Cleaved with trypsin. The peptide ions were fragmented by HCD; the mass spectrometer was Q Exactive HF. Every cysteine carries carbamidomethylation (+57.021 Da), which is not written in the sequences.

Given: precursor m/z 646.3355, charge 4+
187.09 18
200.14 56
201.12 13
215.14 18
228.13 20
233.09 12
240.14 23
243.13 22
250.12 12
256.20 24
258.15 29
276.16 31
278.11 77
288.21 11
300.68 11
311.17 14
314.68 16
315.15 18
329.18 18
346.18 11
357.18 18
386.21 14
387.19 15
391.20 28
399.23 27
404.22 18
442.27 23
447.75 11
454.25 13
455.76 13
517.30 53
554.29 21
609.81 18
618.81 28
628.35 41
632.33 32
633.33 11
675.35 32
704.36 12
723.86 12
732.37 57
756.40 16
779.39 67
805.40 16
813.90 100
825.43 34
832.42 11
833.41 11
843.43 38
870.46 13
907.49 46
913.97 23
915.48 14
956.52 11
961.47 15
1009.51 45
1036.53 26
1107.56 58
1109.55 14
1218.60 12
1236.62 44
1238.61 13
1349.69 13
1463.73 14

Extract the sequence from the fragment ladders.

A neutral mass of 2581.313 Da follows from the precursor at m/z 646.3355 with charge 4+.

Series: y; read from: C-terminus; start: water plus a proton (19.018):
y2 276.16: +257.14 = tentatively E + K, or R + T, order unknown
y3 404.22: +128.06 = Q
y4 517.30: +113.08 = L/I
y5 632.33: +115.03 = D
y6 779.39: +147.06 = F
y7 907.49: +128.10 = K
y8 1036.53: +129.04 = E
y9 1107.56: +71.03 = A
y10 1236.62: +129.06 = E
y11 1349.69: +113.07 = L/I
y12 1463.73: +114.04 = N
Subtract the last y ion from the whole peptide (MH+): 1118.59 = a gap of unknown composition

b-ion ladder, read starting at the N-terminus, from a single proton (1.007):
b2 200.14: +199.13 = tentatively A + K, order unknown
b3 329.18: +129.04 = E
b4 442.27: +113.09 = L/I
b5 628.35: +186.08 = W
b6 756.40: +128.05 = Q
b7 843.43: +87.03 = S
b8 956.52: +113.09 = L/I

The complement of y 1463.73 lies 163.08 from b 956.52: Y

From these steps alone: [199.13 Da]ELWQSLYNLEAEKFDLQ[257.14 Da]. Leu and Ile weigh the same, so both are written L.

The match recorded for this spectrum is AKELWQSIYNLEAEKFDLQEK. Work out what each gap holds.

The gap of 199.13 is AK, calculated 199.132.
The gap of 257.14 is EK, calculated 257.138.
Its calculated mass is 2581.306 Da, and the precursor gives 2581.313.

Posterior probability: 99%
Identified fragments: {"200.14": "b2", "201.12": "int(SI)", "215.14": "int(EL-CO)", "228.13": "int(NL)", "243.13": "int(EL)", "250.12": "int(YN-CO)", "258.15": "y2-H2O", "276.16": "y2", "278.11": "int(YN)", "311.17": "b3-H2O", "314.68": "b5^2", "315.15": "int(WQ)", "329.18": "b3", "346.18": "y8^3", "357.18": "int(NLE)", "386.21": "y3-H2O", "387.19": "y3-NH3", "391.20": "int(IYN)", "404.22": "y3", "442.27": "b4", "454.25": "y7^2", "517.30": "y4", "554.29": "y9^2", "609.81": "y10-H2O^2", "618.81": "y10^2", "628.35": "b5", "632.33": "y5", "675.35": "y11^2", "723.86": "y12-NH3^2", "732.37": "y12^2", "756.40": "b6", "779.39": "y6", "805.40": "y13-NH3^2", "813.90": "y13^2", "825.43": "b7-H2O", "843.43": "b7", "870.46": "y14^2", "907.49": "y7", "913.97": "y15^2", "956.52": "b8", "1036.53": "y8", "1107.56": "y9", "1218.60": "b20^2", "1236.62": "y10", "1349.69": "y11", "1463.73": "y12"}